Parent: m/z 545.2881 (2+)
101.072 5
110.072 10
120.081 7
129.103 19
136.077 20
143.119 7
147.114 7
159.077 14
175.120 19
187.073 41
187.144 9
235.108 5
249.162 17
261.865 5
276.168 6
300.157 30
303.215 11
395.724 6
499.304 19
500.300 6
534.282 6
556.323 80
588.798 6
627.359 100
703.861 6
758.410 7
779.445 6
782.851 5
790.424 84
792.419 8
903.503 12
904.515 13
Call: GEIYAGPQVR
Assignment confidence: fairly confident
Lower-ranked matches: none found
Modified residues: none | Monoisotopic mass: 1088.5615 Da | Precursor mass error: +0.2 ppm | Explained intensity: 72% | Observed mass: 1088.562 Da
Marked peaks: {"175.120": "y1", "499.304": "y4", "556.323": "y5", "627.359": "y6", "790.424": "y7", "903.503": "y8", "187.073": "b2", "300.157": "b3", "159.077": "a2", "235.108": "int. YA", "101.072": "imm. Q", "136.077": "imm. Y"}

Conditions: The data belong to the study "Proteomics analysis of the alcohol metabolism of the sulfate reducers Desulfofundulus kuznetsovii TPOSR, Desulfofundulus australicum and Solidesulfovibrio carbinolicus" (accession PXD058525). The sample: material: cells; genotype: wild type; treatment: electron donor: methanol; dose: 20 mM; medium: sulfate basal medium with cobalt and vitamin B12; time: mid-exponential phase. The digestion used trypsin. Measured on Orbitrap Exploris 480 (HCD).